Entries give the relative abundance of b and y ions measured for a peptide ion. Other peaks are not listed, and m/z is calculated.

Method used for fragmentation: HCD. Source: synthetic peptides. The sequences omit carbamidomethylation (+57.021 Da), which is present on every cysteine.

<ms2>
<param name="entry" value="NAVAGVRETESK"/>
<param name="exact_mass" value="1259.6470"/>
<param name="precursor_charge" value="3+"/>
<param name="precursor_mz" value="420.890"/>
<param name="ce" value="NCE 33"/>
<mz_values>147.113 186.087 234.145 285.156 363.187 375.193 424.727 453.238 464.235 488.757 538.291 573.809 593.278 749.379 905.469 976.506</mz_values>
<intensity_values>20 17 50 6 2 1 7 42 3 100 34 9 3 2 10 13</intensity_values>
<label>"y(1)" "b(2)" "y(2)" "b(3)" "y(3)" "y(6)++" "y(7)++" "y(8)++" "y(4)" "y(9)++" "y(10)++" "y(11)++" "y(5)" "y(6)" "y(8)" "y(9)"</label>
</ms2>

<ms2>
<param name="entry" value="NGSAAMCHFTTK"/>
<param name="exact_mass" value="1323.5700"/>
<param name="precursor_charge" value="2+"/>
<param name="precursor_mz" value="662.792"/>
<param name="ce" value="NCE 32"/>
<mz_values>147.113 172.072 248.160 259.104 330.141 349.208 397.187 401.178 462.707 496.277 498.225 532.218 533.744 577.260 605.771 633.336 793.366 829.308 924.407 976.376 995.444 1066.481 1077.424 1153.513</mz_values>
<intensity_values>46 79 36 36 9 37 5 10 22 40 27 3 26 29 38 42 100 8 92 7 94 68 8 28</intensity_values>
<label>"y(1)" "b(2)" "y(2)" "b(3)" "b(4)" "y(3)" "y(6)++" "b(5)" "y(7)++" "y(4)" "y(8)++" "b(6)" "y(9)++" "y(10)++" "y(11)++" "y(5)" "y(6)" "b(8)" "y(7)" "b(9)" "y(8)" "y(9)" "b(10)" "y(10)"</label>
</ms2>

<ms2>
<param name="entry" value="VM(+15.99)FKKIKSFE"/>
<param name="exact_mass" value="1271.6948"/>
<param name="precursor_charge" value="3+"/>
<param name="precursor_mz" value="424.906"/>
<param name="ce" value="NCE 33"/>
<mz_values>148.060 247.111 295.129 376.221 382.161 382.230 394.180 440.269 446.278 489.794 510.256 513.803 563.328 587.320 623.340 650.369 751.435 763.453 879.530 1026.598</mz_values>
<intensity_values>100 23 26 7 8 8 4 35 9 3 50 49 9 76 37 4 57 4 41 6</intensity_values>
<label>"y(1)" "b(2)" "y(2)" "y(6)++" "y(3)" "b(6)++" "b(3)" "y(7)++" "b(7)++" "b(8)++" "y(4)" "y(8)++" "b(9)++" "y(9)++" "y(5)" "b(5)" "y(6)" "b(6)" "y(7)" "y(8)"</label>
</ms2>

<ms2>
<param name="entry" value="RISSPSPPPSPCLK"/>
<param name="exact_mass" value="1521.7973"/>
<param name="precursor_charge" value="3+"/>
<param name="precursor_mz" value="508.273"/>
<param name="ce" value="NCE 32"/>
<mz_values>147.113 260.197 270.192 271.158 314.674 351.186 357.224 363.201 399.713 411.727 420.228 444.257 448.239 517.280 604.312 628.341 632.311 688.853 701.365 798.418 895.471 982.503</mz_values>
<intensity_values>6 2 1 2 2 7 2 3 47 2 2 28 35 27 8 100 4 1 57 60 9 1</intensity_values>
<label>"y(1)" "y(2)" "b(2)" "b(5)++" "b(6)++" "y(6)++" "b(3)" "b(7)++" "y(7)++" "b(8)++" "y(3)" "b(4)" "y(8)++" "y(4)" "y(5)" "b(6)" "b(12)++" "b(13)++" "y(6)" "y(7)" "y(8)" "y(9)"</label>
</ms2>

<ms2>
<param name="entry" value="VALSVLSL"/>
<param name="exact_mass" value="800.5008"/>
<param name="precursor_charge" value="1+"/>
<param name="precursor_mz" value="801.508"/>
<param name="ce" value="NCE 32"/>
<mz_values>171.113 219.134 284.197 332.218 371.229 470.297 583.381</mz_values>
<intensity_values>50 20 66 18 100 59 11</intensity_values>
<label>"b(2)" "y(2)" "b(3)" "y(3)" "b(4)" "b(5)" "b(6)"</label>
</ms2>

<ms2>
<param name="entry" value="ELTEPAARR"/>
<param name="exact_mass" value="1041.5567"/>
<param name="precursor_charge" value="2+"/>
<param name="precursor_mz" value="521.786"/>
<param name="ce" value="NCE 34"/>
<mz_values>175.119 243.134 285.677 344.182 350.198 400.722 402.257 457.264 473.224 473.294 570.347 699.390 800.437 868.452</mz_values>
<intensity_values>41 23 100 9 9 35 3 45 3 3 56 8 20 13</intensity_values>
<label>"y(1)" "b(2)" "y(5)++" "b(3)" "y(6)++" "y(7)++" "y(3)" "y(8)++" "b(4)" "y(4)" "y(5)" "y(6)" "y(7)" "b(8)"</label>
</ms2>

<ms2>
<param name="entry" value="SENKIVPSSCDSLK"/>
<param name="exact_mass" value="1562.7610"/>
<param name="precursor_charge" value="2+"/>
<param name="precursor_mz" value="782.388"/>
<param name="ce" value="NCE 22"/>
<mz_values>572.304 671.372 674.350 893.403 992.472 1105.556</mz_values>
<intensity_values>40 80 20 100 60 20</intensity_values>
<label>"b(5)" "b(6)" "y(12)++" "y(8)" "y(9)" "y(10)"</label>
</ms2>

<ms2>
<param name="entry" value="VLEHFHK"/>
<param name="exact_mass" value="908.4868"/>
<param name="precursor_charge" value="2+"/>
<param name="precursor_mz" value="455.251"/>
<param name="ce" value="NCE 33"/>
<mz_values>147.113 213.160 240.134 284.172 284.653 342.202 349.174 405.716 431.240 479.261 568.299 626.330 697.342 810.426</mz_values>
<intensity_values>27 46 5 79 8 4 13 58 51 16 55 16 100 66</intensity_values>
<label>"y(1)" "b(2)" "b(4)++" "y(2)" "y(4)++" "b(3)" "y(5)++" "y(6)++" "y(3)" "b(4)" "y(4)" "b(5)" "y(5)" "y(6)"</label>
</ms2>

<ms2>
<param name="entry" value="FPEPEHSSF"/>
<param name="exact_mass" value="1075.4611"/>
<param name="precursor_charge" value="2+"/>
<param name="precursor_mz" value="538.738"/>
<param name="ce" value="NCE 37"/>
<mz_values>166.086 245.128 253.118 340.150 352.156 369.166 374.171 412.682 456.198 465.204 477.209 600.266 606.252 703.305 737.325 832.347 911.389 929.400</mz_values>
<intensity_values>44 26 20 3 4 9 20 4 10 28 38 7 6 100 4 16 5 13</intensity_values>
<label>"y(1)" "b(2)" "y(2)" "y(3)" "y(6)++" "b(6)++" "b(3)" "b(7)++" "b(8)++" "y(8)++" "y(4)" "b(5)" "y(5)" "y(6)" "b(6)" "y(7)" "b(8)" "y(8)"</label>
</ms2>

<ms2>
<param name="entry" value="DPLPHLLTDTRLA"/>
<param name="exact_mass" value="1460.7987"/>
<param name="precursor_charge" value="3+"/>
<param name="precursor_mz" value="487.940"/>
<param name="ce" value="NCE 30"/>
<mz_values>213.087 230.648 280.645 326.171 337.187 338.685 359.240 393.729 444.253 460.288 520.298 560.283 568.825 575.315 625.367 673.367 673.893 676.362 786.451 789.446 887.499 902.531 1002.525 1039.589</mz_values>
<intensity_values>38 2 6 13 10 5 2 3 3 45 66 17 100 54 21 13 4 83 4 51 2 38 2 8</intensity_values>
<label>"b(2)" "y(4)++" "b(5)++" "b(3)" "b(6)++" "y(6)++" "y(3)" "b(7)++" "b(8)++" "y(4)" "y(9)++" "b(5)" "y(10)++" "y(5)" "y(11)++" "b(6)" "y(12)++" "y(6)" "b(7)" "y(7)" "b(8)" "y(8)" "b(9)" "y(9)"</label>
</ms2>

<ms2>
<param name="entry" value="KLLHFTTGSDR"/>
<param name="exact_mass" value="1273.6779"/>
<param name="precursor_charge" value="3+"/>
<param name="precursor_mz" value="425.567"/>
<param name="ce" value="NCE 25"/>
<mz_values>175.119 246.668 268.127 318.651 320.202 355.270 370.726 377.178 392.185 421.250 434.199 460.715 492.329 517.257 535.247 550.790 573.799 636.295 639.398 783.363 920.422</mz_values>
<intensity_values>15 11 6 3 12 3 24 7 4 4 54 33 49 23 100 3 46 76 5 29 3</intensity_values>
<label>"y(1)" "b(4)++" "y(5)++" "y(6)++" "b(5)++" "b(3)" "b(6)++" "y(3)" "y(7)++" "b(7)++" "y(4)" "y(8)++" "b(4)" "y(9)++" "y(5)" "b(10)++" "y(10)++" "y(6)" "b(5)" "y(7)" "y(8)"</label>
</ms2>

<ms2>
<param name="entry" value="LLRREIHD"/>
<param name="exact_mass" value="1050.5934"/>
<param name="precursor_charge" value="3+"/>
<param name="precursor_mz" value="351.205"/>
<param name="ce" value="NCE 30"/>
<mz_values>134.045 270.192 271.104 334.714 335.169 384.188 391.256 459.785 469.762 781.504</mz_values>
<intensity_values>26 9 12 100 1 3 28 23 6 3</intensity_values>
<label>"y(1)" "b(4)++" "y(2)" "b(5)++" "y(5)++" "y(3)" "b(6)++" "b(7)++" "y(7)++" "b(6)"</label>
</ms2>

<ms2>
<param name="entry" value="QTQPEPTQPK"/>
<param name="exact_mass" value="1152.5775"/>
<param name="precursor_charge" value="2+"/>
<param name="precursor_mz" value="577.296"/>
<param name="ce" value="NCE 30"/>
<mz_values>230.114 244.166 358.172 372.224 398.714 570.325 699.367 796.420 924.479 1025.526</mz_values>
<intensity_values>12 25 7 1 24 48 5 100 6 1</intensity_values>
<label>"b(2)" "y(2)" "b(3)" "y(3)" "y(7)++" "y(5)" "y(6)" "y(7)" "y(8)" "y(9)"</label>
</ms2>

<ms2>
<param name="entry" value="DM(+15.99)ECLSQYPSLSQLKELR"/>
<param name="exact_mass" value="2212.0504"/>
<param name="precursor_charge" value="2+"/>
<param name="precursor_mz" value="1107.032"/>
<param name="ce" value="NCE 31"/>
<mz_values>175.119 263.070 288.203 392.112 417.246 545.341 552.143 585.846 658.425 665.227 667.377 752.259 774.923 786.483 831.465 873.515 880.318 911.480 976.001 986.599 1043.381 1049.519 1170.684 1333.747 1461.806 1548.838 1661.922 1821.953 1925.862</mz_values>
<intensity_values>9 9 8 10 6 4 13 3 3 5 2 5 3 3 2 11 3 5 3 3 5 4 100 34 13 26 7 2 1</intensity_values>
<label>"y(1)" "b(2)" "y(2)" "b(3)" "y(3)" "y(4)" "b(4)" "y(10)++" "y(5)" "b(5)" "y(11)++" "b(6)" "y(13)++" "y(6)" "y(14)++" "y(7)" "b(7)" "y(15)++" "y(16)++" "y(8)" "b(8)" "y(17)++" "y(10)" "y(11)" "y(12)" "y(13)" "y(14)" "y(15)" "b(16)"</label>
</ms2>